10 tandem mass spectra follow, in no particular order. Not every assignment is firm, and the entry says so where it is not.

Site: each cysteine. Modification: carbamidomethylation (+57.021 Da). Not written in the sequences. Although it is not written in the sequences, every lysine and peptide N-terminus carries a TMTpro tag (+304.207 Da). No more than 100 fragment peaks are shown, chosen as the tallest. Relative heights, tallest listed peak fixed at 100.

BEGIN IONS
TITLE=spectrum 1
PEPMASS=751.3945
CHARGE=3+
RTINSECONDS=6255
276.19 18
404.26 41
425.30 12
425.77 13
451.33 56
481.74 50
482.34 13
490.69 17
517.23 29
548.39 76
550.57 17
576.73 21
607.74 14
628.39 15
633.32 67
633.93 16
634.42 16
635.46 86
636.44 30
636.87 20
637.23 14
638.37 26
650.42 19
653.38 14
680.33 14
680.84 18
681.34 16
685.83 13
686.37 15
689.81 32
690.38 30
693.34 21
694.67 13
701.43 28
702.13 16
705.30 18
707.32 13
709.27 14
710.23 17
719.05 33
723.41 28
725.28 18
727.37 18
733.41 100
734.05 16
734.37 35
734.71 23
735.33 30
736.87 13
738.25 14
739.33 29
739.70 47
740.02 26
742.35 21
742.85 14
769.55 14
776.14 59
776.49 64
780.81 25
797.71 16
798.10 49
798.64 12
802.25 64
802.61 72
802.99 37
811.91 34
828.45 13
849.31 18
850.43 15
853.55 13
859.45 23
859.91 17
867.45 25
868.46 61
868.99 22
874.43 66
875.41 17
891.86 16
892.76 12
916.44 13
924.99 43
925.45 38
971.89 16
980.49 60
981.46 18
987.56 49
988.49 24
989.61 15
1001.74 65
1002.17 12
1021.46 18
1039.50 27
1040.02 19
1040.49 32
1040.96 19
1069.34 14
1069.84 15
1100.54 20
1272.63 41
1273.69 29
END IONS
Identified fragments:
y2: 276.19
y3: 404.26
y4: 517.23
b9(2+): 576.73
b10(2+): 633.32
y11(2+): 636.87
b11(2+): 689.81
y12(2+): 693.34
b4: 709.27
y6-NH3: 742.35
b13-H2O(2+): 802.99
b13(2+): 811.91
b6: 867.45
b14(2+): 868.46
y7: 874.43
y7+i: 875.41
b15(2+): 924.99
b7: 980.49
b7+i: 981.46
y8: 987.56
y8+i: 988.49
b17(2+): 1039.50
y9: 1100.54
y11: 1272.63
y11+i: 1273.69
Possible sequences:
1) SMGEGTIN(+0.98)GLLDELLQTR	favoured, 70%
Measured neutral mass: 2251.162 Da

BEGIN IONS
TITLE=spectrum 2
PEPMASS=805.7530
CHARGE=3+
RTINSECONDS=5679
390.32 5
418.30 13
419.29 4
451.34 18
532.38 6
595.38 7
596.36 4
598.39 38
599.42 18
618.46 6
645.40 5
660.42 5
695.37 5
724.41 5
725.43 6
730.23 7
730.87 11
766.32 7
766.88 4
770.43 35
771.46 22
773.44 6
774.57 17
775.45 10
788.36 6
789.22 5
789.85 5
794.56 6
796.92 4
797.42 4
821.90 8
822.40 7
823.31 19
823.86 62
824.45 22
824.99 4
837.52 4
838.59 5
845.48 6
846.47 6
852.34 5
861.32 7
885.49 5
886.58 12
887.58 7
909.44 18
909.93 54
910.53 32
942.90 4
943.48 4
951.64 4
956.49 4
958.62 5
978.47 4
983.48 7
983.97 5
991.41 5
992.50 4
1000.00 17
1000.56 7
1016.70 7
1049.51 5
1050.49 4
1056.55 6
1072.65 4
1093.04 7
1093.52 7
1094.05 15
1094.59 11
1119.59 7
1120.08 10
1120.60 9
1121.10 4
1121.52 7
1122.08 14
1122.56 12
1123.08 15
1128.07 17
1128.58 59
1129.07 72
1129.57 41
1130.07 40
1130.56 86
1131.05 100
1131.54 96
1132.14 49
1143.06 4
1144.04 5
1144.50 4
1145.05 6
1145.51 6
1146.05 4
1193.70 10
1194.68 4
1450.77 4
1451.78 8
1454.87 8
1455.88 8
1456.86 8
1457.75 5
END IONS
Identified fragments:
a1: 390.32
b1: 418.30
b1+i: 419.29
y1: 451.34
b2: 532.38
y2: 598.39
y2+i: 599.42
b3: 645.40
y3-H2O: 695.37
y4: 770.43
y4+i: 771.46
b4: 774.57
b4+i: 775.45
y12(2+): 821.90
b12(2+): 823.86
b5: 845.48
b14(2+): 909.93
b6: 958.62
y6: 978.47
y7: 1049.51
y7+i: 1050.49
b7: 1072.65
Possible sequences:
1) LNLEAINYMAADGDFK with a sodium ion in place of a proton (+21.982 Da); the site is not settled	uncertain, 40%
Measured neutral mass: 2414.237 Da

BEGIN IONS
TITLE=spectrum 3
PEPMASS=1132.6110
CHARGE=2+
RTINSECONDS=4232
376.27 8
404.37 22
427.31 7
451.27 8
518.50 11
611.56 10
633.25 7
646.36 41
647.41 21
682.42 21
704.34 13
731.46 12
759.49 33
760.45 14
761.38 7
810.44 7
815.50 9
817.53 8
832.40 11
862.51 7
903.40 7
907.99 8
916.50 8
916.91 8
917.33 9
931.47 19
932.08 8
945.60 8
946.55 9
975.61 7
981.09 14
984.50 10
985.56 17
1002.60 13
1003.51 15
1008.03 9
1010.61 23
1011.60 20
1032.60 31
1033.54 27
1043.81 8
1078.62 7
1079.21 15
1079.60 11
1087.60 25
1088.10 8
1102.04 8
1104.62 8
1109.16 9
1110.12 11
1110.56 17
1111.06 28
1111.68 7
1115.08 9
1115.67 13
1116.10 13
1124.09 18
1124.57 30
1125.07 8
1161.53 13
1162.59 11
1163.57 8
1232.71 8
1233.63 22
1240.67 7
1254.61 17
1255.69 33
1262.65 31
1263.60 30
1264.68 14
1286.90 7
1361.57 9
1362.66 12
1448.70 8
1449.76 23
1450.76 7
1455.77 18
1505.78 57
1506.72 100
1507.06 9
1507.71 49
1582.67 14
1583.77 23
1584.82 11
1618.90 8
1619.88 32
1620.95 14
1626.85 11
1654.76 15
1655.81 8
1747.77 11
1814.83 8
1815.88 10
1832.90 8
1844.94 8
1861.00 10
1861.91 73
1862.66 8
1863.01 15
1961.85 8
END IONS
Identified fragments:
a1: 376.27
b1: 404.37
y1: 451.27
b3: 646.36
b3+i: 647.41
y3: 682.42
a4: 731.46
b4: 759.49
b4+i: 760.45
y4: 810.44
b7-NH3: 985.56
b7: 1002.60
y6: 1010.61
y7: 1161.53
y7+i: 1162.59
b9: 1254.61
y8: 1262.65
y8+i: 1263.60
y10: 1448.70
y11: 1505.78
y12: 1618.90
y14: 1861.00
Possible sequences:
1) VNQIGSVTESLQACK with a sodium ion in place of a proton (+21.982 Da) (unlocalised)	uncertain, 55%
2) VNQIGSVTESIQACK plus a sodium ion in place of a proton (+21.982 Da), site not determined	outside chance, 35%
The I/L forms fit the peaks equally well.
Measured neutral mass: 2263.207 Da

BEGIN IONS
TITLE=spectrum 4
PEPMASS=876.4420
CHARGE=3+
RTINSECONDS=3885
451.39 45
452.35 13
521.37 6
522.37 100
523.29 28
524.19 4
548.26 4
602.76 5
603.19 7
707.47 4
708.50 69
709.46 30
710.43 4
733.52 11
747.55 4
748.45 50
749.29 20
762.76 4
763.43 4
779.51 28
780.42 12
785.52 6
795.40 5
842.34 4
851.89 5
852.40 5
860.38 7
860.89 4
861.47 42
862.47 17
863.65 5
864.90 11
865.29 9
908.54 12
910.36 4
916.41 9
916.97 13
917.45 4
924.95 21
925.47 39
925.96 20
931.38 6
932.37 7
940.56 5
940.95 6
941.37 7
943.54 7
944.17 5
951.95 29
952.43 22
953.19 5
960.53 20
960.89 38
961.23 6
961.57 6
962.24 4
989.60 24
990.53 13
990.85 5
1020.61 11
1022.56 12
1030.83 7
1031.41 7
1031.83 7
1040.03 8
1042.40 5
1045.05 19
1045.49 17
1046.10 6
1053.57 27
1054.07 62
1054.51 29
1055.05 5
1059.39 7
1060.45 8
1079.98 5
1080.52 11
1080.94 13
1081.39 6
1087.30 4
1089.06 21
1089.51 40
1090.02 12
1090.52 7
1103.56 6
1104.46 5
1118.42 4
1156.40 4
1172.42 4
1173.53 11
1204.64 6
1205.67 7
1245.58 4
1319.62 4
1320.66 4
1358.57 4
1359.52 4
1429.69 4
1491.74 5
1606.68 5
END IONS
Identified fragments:
y1: 451.39
y1+i: 452.35
y2: 522.37
y2+i: 523.29
b2: 548.26
y3: 708.50
y3+i: 709.46
b4: 748.45
b4+i: 749.29
y4: 779.51
y4+i: 780.42
b5: 861.47
b5+i: 862.47
y5: 908.54
b14-H2O(2+) or b14-NH3(2+): 916.41
b14(2+): 924.95
y14(2+): 940.56
b15(2+): 960.89
b6: 989.60
b6+i: 990.53
y6: 1022.56
b16(2+): 1053.57
b17(2+): 1089.06
b7: 1103.56
b7+i: 1104.46
b8: 1204.64
b9: 1319.62
b9+i: 1320.66
b11: 1491.74
Possible sequences:
1) DQTVIQNTDGN(+0.98)NNEAWAK	favoured, 75%
2) DQTVIQNTDGNN(+0.98)NEAWAK	outside chance, 15%
3) DQTVIQN(+0.98)TDGNNNEAWAK	outside chance, 5%
The site of the modification is ambiguous.
Source protein: Serotransferrin (TF, Q29443) | Measured neutral mass: 2626.304 Da

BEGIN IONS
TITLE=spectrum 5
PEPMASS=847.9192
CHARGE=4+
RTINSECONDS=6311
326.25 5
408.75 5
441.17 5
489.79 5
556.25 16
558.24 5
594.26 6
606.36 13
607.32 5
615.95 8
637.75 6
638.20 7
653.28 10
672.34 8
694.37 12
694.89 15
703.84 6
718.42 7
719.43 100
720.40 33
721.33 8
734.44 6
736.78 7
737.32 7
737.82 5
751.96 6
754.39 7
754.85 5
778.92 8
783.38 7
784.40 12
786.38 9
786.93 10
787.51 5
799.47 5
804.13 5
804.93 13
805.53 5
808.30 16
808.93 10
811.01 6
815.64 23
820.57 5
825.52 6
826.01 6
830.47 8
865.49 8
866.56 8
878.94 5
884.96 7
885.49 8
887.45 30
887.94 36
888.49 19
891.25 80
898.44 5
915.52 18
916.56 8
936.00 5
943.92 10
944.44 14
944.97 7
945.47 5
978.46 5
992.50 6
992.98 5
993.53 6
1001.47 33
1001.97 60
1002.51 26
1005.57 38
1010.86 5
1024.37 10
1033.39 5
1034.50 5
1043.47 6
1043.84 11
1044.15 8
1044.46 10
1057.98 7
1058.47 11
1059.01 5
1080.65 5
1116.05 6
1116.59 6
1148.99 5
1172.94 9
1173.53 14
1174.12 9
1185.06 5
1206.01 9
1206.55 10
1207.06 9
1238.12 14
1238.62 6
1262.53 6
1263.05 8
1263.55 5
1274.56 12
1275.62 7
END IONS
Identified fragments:
b3: 606.36
b3+i: 607.32
y8(2+): 615.95
y9(2+): 672.34
b10(2+): 694.37
b4: 719.43
b4+i: 720.40
y11(2+): 786.38
b12(2+) or y4: 808.30
y5: 865.49
y13(2+): 887.94
b6: 915.52
b6+i: 916.56
y14(2+): 944.44
y15(2+): 1001.97
b7: 1044.46
y16(2+): 1058.47
y18(2+): 1173.53
b19(2+): 1206.01
b20(2+): 1263.05
b9: 1274.56
b9+i: 1275.62
Possible sequences:
1) DGELPVEDDIDLSDVELDDLGKDEL and a sodium ion in place of a proton (+21.982 Da), position not fixed by the fragments	probable, 90%
Source protein: Protein disulfide-isomerase A6 (PDIA6, Q15084) | Measured neutral mass: 3387.648 Da

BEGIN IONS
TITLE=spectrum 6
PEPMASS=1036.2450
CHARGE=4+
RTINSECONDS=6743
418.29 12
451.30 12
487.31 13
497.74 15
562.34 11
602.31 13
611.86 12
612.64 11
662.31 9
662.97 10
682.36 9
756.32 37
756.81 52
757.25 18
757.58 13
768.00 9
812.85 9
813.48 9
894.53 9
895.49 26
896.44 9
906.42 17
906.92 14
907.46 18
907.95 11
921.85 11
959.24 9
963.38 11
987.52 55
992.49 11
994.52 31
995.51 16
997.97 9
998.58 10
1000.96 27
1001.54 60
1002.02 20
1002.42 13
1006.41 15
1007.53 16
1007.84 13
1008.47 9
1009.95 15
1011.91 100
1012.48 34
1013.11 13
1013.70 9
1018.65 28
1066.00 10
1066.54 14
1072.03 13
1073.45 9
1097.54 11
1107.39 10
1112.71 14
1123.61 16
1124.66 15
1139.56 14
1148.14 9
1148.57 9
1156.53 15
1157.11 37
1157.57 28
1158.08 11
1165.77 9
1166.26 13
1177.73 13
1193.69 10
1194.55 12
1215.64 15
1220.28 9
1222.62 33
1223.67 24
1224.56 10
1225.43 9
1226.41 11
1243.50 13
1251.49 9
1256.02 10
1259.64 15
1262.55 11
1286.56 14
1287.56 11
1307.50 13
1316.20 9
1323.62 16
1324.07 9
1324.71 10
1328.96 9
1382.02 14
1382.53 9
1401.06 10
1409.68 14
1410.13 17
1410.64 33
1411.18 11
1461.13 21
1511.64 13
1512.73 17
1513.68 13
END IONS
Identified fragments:
b1: 418.29
y5: 487.31
y6: 602.31
a3: 682.36
y14(2+): 756.81
b5: 895.49
b5+i: 896.44
y17(2+): 906.42
b6: 994.52
b6+i: 995.51
y19(2+): 1006.41
b7: 1123.61
y10: 1139.56
b18(2+): 1165.77
y22(2+): 1177.73
b8: 1222.62
b8+i: 1223.67
b20(2+): 1251.49
y11: 1286.56
y11+i: 1287.56
b9 or y24(2+): 1323.62
y26(2+): 1409.68
y14: 1511.64
Possible sequences:
1) IYEGQVEVTGDEYNVESIDGQPGAFTCYLDAGLAR with an M+1 precursor	favoured, 70%
2) IYEGQVEVTGDEYN(+0.98)VESIDGQPGAFTCYLDAGLAR	outside chance, 20%
The extra dalton could be deamidation or an isotope peak.
Source protein: Large ribosomal subunit protein uL18 (RPL5, P46777) | Measured neutral mass: 4140.951 Da (M+1 peak)

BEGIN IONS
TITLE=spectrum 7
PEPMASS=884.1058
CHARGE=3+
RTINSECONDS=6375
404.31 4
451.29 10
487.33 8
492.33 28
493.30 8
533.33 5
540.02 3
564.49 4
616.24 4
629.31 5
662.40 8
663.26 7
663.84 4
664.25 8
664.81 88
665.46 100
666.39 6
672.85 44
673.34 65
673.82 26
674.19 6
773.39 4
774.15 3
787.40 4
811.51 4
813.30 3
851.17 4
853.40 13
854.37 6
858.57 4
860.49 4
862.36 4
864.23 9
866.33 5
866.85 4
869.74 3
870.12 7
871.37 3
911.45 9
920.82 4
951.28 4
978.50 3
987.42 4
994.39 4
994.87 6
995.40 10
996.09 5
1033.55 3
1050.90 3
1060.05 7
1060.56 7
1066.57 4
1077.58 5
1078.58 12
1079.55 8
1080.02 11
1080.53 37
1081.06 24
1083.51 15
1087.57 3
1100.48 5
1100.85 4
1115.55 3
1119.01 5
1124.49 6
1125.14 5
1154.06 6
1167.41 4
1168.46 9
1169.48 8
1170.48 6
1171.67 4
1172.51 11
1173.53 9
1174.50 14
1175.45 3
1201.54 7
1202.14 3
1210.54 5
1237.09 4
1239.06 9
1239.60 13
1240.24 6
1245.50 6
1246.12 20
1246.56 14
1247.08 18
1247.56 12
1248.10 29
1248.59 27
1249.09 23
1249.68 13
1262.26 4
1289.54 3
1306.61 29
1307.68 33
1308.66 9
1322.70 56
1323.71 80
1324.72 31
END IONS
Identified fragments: no ion series assigned
Possible sequences: not identified
Measured neutral mass: 2649.296 Da

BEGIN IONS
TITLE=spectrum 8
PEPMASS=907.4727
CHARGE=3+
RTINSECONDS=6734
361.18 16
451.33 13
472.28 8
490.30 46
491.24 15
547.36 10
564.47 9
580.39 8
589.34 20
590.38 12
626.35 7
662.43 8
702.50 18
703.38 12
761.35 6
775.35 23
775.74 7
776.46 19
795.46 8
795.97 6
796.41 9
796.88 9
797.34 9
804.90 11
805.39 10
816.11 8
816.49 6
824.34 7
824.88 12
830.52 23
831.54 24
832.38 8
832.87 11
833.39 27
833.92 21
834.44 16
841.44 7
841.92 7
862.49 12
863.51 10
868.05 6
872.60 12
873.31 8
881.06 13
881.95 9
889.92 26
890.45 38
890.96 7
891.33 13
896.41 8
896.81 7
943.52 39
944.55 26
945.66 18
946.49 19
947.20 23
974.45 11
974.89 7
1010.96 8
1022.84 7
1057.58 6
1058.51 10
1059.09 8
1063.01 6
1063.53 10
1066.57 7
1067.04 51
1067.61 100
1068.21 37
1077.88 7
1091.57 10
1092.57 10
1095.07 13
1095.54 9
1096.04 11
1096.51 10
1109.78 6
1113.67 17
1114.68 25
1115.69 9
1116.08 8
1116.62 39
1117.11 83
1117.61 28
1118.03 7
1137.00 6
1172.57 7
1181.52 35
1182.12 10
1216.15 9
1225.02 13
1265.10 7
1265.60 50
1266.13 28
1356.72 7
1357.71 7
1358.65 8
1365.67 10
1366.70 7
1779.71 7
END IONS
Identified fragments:
y3: 361.18
y4: 490.30
y4+i: 491.24
b2: 547.36
y5: 589.34
b8(2+): 626.35
b3: 662.43
y6: 702.50
b4: 775.35
b12-H2O(2+): 795.46
y7: 830.52
b13(2+): 833.39
b5: 862.49
y16(2+): 872.60
b14(2+): 889.92
y8: 943.52
y8+i: 944.55
b17-H2O(2+): 1057.58
a7: 1063.53
b17(2+): 1067.04
b7: 1091.57
y10: 1113.67
b18(2+): 1116.08
y13: 1356.72
Possible sequences:
1) ELDLSN(+0.98)NCLGDAGILQLVESVR	uncertain, 55%
2) ELDLSNN(+0.98)CLGDAGILQLVESVR	outside chance, 30%
The site of the modification is ambiguous.
Source protein: Ribonuclease inhibitor (RNH1, P13489) | Measured neutral mass: 2719.396 Da

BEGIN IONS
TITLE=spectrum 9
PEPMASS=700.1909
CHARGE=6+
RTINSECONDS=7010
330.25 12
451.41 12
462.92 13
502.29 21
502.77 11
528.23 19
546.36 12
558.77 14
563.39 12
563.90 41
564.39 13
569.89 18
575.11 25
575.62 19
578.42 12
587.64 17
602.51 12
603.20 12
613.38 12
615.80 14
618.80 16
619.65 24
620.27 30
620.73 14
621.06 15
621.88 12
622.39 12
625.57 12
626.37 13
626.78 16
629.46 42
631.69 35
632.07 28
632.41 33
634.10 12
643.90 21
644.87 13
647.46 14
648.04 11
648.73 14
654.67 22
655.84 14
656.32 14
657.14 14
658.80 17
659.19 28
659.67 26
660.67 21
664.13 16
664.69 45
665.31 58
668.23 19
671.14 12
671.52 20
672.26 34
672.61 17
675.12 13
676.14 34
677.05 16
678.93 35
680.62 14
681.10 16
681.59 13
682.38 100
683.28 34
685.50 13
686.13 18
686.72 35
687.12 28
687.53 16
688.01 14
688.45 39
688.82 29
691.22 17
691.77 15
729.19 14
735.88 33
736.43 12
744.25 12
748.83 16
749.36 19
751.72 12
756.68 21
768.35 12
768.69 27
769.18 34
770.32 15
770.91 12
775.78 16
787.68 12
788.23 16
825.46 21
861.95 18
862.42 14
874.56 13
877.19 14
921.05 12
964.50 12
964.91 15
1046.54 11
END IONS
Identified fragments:
y1: 451.41
b5: 825.46
Possible sequences:
1) FQSSAVMALQEACEAYLVGLFEDTNLCAIHAK with an M+1 precursor	uncertain, 60%
Measured neutral mass: 4195.102 Da (M+1 peak)

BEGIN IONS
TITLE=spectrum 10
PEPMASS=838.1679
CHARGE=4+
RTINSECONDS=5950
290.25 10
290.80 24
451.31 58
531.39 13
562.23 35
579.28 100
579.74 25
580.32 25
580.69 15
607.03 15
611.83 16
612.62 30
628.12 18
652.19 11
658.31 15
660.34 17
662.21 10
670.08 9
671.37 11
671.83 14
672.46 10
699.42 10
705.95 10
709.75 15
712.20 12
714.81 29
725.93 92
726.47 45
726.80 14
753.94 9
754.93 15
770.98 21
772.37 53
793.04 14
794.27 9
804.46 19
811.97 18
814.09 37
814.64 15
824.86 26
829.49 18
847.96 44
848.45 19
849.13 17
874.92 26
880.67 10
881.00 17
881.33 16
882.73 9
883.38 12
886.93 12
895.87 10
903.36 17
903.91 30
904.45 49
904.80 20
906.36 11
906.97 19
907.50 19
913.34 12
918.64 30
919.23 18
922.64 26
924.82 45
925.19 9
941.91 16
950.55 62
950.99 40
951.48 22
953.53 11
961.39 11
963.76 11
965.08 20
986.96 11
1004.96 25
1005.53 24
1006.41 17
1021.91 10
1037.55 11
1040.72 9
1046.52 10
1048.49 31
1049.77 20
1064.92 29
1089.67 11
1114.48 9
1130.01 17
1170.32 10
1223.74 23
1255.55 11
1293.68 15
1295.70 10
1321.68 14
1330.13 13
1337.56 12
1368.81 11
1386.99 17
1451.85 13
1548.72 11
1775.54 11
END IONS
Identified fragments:
y2(2+): 290.25
y1: 451.31
b2: 531.39
y2: 579.28
b3: 660.34
y9(2+): 671.37
b10(2+): 725.93
y11(2+): 772.37
b12(2+): 811.97
b14(2+): 904.45
y15(2+): 950.55
b6 or b15(2+): 961.39
b16(2+): 1004.96
b17(2+): 1048.49
b8: 1223.74
b9: 1337.56
Possible sequences:
1) LLEDGEDFNLGDALDSSN(+0.98)SMQTIQK	uncertain, 50%
2) LLEDGEDFNLGDALDSSNSMQ(+0.98)TIQK	outside chance, 30%
3) LLEDGEDFNLGDALDSSNSMQTIQ(+0.98)K	outside chance, 15%
The site of the modification is ambiguous.
Source protein: Keratin, type I cytoskeletal 18 (KRT18, P05783) | Measured neutral mass: 3348.642 Da

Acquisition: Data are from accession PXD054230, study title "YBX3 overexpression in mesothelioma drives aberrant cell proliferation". Organism: Homo sapiens. The study examines changes in RNA-binding proteins in malignant pleural mesothelioma using orthogonal organic phase separation (OOPS). Interfaces (RNA-bound proteins) and inputs (total proteome) of three patient-derived mesothelioma cell lines and healthy primary control cells grown under standard conditions were TMT-multiplexed and analysed, with each deposited result covering all cell lines. Recorded for this sample: material: cultured cells; mixed conditions: mesothelioma patient-derived cell lines 7T, 8T, 13T and healthy primary control cells. The protease here was trypsin. The spectra come from Orbitrap Fusion Lumos, and fragmentation was by CID. Fragment m/z values are accurate only to about 0.5.